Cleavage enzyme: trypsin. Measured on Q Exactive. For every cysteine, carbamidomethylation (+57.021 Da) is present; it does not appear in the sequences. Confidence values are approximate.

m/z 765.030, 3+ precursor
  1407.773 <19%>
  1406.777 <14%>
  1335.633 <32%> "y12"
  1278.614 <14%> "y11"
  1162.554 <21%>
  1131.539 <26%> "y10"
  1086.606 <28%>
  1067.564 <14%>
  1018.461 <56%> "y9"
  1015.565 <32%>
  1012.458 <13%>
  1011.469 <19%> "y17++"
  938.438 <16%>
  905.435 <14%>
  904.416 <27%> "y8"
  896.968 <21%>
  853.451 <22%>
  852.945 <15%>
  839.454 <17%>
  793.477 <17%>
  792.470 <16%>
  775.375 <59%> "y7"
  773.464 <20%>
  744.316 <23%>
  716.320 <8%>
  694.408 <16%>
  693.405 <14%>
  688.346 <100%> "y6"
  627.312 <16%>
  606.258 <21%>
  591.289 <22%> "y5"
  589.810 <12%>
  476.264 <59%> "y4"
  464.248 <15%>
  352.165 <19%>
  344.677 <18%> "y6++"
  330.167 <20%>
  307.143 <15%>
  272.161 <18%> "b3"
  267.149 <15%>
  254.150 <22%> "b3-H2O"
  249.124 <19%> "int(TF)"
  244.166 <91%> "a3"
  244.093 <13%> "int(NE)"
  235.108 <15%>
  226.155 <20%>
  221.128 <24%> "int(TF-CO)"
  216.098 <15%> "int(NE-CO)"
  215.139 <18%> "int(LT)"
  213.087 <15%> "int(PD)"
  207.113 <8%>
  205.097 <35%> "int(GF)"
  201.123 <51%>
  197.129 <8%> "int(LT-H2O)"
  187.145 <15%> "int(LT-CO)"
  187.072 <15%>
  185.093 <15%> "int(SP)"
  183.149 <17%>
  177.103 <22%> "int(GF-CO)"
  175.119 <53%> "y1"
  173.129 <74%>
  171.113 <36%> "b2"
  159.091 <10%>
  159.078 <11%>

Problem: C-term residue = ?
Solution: Arginine, symbol R.

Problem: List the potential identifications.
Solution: GLTFLCEHGFINESPDMVAR
Probability correct: 99%
Other possibilities: none found

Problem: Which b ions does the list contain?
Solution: b2 and b3.